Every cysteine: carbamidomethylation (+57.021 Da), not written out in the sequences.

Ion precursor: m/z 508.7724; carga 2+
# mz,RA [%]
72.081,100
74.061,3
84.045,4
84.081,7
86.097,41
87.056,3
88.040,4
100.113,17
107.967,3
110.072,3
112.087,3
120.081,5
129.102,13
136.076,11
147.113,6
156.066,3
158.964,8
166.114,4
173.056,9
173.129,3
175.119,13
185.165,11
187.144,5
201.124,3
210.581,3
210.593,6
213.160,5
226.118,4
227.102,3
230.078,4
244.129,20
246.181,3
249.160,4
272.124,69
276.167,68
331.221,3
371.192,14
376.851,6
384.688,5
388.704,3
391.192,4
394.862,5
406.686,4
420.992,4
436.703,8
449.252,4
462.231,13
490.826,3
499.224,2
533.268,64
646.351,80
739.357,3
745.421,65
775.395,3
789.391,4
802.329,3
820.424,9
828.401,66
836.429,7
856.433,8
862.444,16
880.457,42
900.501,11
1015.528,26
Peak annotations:
72.081  imm(V)
646.351  y6+
272.124  b3+
276.167  y2+
745.421  y7+
533.268  y5+
86.097  imm(L/I)
244.129  a3+
371.192  b4+
175.119  y1+
462.231  y4+
185.165  internal VL-CO
173.056  b2+
213.160  internal VL
88.040  a1+
391.192  y3+
74.061  imm(T)
112.087  imm(R-NH3)
Peptide: DGVVLAADTR
P(correct): 99%
Formula: C42H73N13O16; Calculated mass: 1015.5298 Da; Precursor mass error: +0.4 ppm; Bonds covered: 8 of 9; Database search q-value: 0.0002; Observed mass: 1015.530 Da

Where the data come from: The origin of the sample is Nitrososphaera viennensis EN76. Sample details: strain: EN76; material: membrane fraction; medium: freshwater medium with ammonium chloride and pyruvate; setting: continuous bioreactor culture; extract: n-dodecyl-beta-D-maltoside solubilised membrane proteins, gel bands. The peptides result from digestion with trypsin. Instrument = Q Exactive HF. Processing: isotope clusters collapsed and converted to charge 1; other peaks left as measured.